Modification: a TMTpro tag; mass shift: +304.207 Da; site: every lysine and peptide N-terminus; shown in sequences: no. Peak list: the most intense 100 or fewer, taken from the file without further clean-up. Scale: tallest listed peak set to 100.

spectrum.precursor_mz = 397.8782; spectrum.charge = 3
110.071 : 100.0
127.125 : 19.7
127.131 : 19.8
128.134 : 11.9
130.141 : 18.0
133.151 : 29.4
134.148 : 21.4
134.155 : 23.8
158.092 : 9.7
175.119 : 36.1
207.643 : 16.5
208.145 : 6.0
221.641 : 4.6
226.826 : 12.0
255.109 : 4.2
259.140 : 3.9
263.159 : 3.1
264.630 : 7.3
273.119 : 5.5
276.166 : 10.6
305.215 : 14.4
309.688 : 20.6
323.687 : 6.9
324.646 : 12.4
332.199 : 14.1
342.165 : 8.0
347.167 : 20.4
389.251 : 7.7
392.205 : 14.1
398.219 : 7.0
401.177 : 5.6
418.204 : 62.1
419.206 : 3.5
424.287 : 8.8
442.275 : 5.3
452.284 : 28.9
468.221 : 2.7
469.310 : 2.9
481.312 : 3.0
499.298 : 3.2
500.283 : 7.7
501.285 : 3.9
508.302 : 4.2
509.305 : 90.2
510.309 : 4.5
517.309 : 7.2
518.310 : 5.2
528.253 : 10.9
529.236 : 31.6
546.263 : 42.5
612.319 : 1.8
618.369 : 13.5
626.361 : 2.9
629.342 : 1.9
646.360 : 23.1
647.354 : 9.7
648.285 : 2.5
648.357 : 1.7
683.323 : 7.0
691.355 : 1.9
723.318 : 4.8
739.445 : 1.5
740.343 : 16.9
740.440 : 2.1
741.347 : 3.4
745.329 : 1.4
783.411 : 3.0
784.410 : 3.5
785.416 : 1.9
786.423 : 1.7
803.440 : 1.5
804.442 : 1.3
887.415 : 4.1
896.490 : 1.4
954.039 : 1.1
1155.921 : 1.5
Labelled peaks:
110.071  imm H
127.125  tag reporter
127.131  tag reporter
128.134  tag reporter
130.141  tag reporter
133.151  tag reporter
134.148  tag reporter
134.155  tag reporter
158.092  y1-NH3
175.119  y1
264.630  y5-H2O^2+
273.119  y2-NH3
305.215  intact tag
323.687  b3^2+
342.165  y6^2+
347.167  y3
392.205  parent-NH3^3+
401.177  y4-NH3
418.204  y4
419.206  y4 iso1
424.287  a1
452.284  b1
481.312  a2
509.305  b2
510.309  b2 iso1
528.253  y5-H2O
529.236  y5-NH3
546.263  y5
618.369  a3
646.360  b3
683.323  y6
723.318  y7-NH3
740.343  y7
741.347  y7 iso1
Candidate sequences:
- FGHQAGDR | 0.99
Modified residues: only the fixed ones; Molecular formula: C45[13C]7H79N15[15N]2O15; Calculated mass: 1190.6117 Da; Error: +0.9 ppm; Explained intensity: 77%; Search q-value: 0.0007; Precursor neutral mass: 1190.613 Da; Residues whose order the peaks leave open: G6-D7
Likely also present: HTM[Oxidation]IHEQITR [z=4] - y2 276.166, y3 389.251, y4 517.309, y6 783.411, b4 803.440, y7 896.490

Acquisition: Enzymatic digestion was performed using trypsin. Acquisition was done on Orbitrap Fusion Lumos.